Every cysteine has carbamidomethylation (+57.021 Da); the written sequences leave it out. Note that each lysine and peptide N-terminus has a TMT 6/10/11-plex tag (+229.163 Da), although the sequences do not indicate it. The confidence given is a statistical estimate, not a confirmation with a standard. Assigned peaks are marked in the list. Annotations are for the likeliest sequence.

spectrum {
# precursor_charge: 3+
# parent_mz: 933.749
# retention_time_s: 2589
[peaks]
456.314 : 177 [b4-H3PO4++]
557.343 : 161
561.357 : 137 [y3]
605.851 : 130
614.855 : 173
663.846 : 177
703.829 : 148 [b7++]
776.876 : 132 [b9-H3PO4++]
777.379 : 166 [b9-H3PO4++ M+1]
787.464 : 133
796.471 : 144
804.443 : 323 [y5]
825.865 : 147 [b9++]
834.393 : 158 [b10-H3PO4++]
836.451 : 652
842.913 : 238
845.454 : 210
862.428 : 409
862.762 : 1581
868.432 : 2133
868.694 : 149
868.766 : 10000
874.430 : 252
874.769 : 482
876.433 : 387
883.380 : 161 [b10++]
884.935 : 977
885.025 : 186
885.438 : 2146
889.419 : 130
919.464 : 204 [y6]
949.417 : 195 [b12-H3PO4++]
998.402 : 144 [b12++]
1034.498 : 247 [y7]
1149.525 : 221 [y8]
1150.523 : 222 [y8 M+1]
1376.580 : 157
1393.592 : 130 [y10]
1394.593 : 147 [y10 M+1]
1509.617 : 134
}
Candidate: KRVS(ph)S(ph)DDEDDDDNEQGK - fairly high
Calculated mass: 2798.2253 Da
Cleavages seen: 6 of 16
Taxon: Plasmodium falciparum

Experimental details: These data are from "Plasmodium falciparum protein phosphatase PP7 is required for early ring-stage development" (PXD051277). Sample species: Plasmodium falciparum 3D7. Proteins were cut into peptides with trypsin. Instrument used: Orbitrap Eclipse. Fragmentation used: CID.